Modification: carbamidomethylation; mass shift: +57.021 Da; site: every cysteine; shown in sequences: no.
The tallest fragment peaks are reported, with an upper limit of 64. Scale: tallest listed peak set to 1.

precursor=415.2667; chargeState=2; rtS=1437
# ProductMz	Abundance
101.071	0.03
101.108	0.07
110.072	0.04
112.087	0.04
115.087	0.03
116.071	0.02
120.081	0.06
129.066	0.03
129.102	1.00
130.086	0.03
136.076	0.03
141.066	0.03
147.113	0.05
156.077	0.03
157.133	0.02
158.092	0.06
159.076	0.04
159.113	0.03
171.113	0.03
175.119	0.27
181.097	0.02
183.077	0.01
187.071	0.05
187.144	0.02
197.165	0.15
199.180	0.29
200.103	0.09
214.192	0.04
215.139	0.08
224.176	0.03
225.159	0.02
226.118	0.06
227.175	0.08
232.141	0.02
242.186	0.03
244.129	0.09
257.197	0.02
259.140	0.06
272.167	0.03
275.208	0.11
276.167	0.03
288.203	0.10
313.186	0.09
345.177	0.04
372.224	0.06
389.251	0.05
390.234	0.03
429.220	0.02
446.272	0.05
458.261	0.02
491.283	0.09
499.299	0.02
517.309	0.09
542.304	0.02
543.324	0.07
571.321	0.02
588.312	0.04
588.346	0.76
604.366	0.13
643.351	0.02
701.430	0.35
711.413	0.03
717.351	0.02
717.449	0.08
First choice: KIAQLTR (99%)
PTMs: none
Molecular formula: C36H68N12O10
Share of listed intensity explained: 39%
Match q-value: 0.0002
Taxon: Synechococcus elongatus
Residues the ladder does not order: none
Peak annotations: y1 at 175.119; y2 at 276.167; y3 at 389.251; y4 at 517.309; y5 at 588.346; y6 at 701.430; b2 at 242.186; y1-17 at 158.092; y2-17 at 259.140; y3-17 at 372.224; y4-18 at 499.299; y5-17 at 571.321; b2-18 at 224.176; b2-17 at 225.159; a1 at 101.108; a2 at 214.192; int IAQ at 313.186; imm. Q at 101.071; imm. R-17 at 112.087

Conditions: In terms of species, the sample is from Synechococcus elongatus PCC 7942 = FACHB-805. Sample conditions: strain: PCC 7942; material: isolated thylakoid membranes; genotype: wild type; medium: BG11; treatment: growth light (40 µmol photons m-2 s-1); time: 14 days. Proteins were cut into peptides with trypsin. Mass spectrometer: Q Exactive.